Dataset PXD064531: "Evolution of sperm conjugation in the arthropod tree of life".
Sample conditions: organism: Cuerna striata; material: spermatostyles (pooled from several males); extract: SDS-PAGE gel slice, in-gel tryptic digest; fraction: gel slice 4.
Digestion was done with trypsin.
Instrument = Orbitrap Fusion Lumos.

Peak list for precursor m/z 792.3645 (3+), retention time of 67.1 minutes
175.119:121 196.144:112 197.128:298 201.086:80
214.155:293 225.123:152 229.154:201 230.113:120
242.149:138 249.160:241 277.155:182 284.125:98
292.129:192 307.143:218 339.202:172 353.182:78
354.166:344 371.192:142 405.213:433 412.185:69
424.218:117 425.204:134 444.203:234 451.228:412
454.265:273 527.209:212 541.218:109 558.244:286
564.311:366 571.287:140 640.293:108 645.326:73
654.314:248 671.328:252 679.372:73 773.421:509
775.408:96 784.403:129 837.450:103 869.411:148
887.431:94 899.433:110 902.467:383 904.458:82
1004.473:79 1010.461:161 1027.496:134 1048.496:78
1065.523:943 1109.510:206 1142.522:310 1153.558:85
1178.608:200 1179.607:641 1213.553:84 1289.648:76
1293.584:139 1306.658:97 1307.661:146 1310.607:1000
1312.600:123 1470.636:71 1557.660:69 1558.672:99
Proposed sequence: QLEAFTQSC[Carbamidomethyl]PADQDIINHC[Carbamidomethyl]K
Match confidence: almost certain
Mods: carbamidomethylation on C9 and carbamidomethylation on C19; Calculated monoisotopic mass: 2374.0682 Da; Precursor error: +1.5 ppm; Cleavages seen: 14 of 19; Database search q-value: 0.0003; Measured neutral mass: 2374.072 Da; Cleavage: one end was not made by the enzyme
Peak annotations:
1310.607 y11
354.166 b3-NH3
1142.522 y9
214.155 a2
558.244 y4
671.328 y5
444.203 y3
307.143 y2
527.209 internal-PADQD
1010.461 y8-NH3
225.123 b2-NH3
371.192 b3
571.287 b5-H2O
1293.584 y11-NH3
242.149 b2
425.204 b4-NH3
1027.496 y8
784.403 y6
424.218 b4-H2O
899.433 y7
541.218 y4-NH3
640.293 internal-PADQDI
1558.672 y13 isotope
284.125 internal-PAD
887.431 b8-H2O
1213.553 y10
353.182 b3-H2O
1470.636 y12
1557.660 y13